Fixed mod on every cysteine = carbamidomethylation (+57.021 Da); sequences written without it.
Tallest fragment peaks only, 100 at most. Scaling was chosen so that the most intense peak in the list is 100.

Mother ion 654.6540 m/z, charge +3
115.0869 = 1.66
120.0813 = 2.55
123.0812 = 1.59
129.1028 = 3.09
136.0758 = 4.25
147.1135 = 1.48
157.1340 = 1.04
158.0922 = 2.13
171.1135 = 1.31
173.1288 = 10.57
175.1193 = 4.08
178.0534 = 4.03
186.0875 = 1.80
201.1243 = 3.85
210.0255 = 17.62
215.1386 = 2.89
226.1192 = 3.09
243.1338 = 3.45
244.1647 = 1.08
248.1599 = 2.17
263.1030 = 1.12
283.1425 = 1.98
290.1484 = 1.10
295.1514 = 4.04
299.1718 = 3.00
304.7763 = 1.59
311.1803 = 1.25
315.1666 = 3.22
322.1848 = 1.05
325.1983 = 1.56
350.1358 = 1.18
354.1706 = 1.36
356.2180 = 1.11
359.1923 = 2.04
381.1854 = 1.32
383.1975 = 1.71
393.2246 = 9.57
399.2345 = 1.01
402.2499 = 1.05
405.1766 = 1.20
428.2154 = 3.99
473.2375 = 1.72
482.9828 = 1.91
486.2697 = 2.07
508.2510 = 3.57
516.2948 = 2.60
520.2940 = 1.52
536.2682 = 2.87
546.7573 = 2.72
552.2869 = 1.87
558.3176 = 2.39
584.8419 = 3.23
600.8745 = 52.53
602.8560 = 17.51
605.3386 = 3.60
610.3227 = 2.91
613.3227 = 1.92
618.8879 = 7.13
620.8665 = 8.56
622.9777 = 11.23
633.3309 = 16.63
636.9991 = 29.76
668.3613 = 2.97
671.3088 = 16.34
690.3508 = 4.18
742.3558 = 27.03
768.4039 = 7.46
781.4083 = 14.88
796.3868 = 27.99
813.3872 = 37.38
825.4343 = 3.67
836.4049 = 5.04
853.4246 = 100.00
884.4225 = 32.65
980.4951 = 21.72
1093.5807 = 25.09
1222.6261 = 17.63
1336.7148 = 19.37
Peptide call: RLESFYGPQAAAYDAFR
Match probability: 99%
Modifications: none
Calculated monoisotopic mass: 1960.9432 Da
Share of listed intensity explained: 48%
Cleavages seen: 13 of 16
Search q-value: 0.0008
Order not shown by the fragments: R1-E3, P8-Q9
Ion assignments: 120.08 = imm. F, 136.08 = imm. Y, 158.09 = y1-NH3, 175.12 = y1, 215.14 = LE-CO internal, 226.12 = PQ internal, 243.13 = LE internal, 322.18 = y2, 350.14 = AYD internal, 393.22 = y3, 399.23 = b3, 486.27 = b4, 508.25 = y4, 546.76 = y10-NH3^2, 605.34 = a5, 633.33 = b5, 671.31 = y5, 742.36 = y6, 768.40 = a6, 796.39 = b6, 813.39 = y7, 836.40 = b7-NH3, 853.42 = b7, 884.42 = y8

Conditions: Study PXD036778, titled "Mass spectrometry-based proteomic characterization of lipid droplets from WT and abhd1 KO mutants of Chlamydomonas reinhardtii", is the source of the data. The sample was taken from Chlamydomonas reinhardtii. Conditions of this sample: material: isolated lipid droplets; treatment: nitrogen starvation; genotype: abhd1-1 knockout. The digest was prepared with trypsin. The peptides were measured on Q Exactive HF.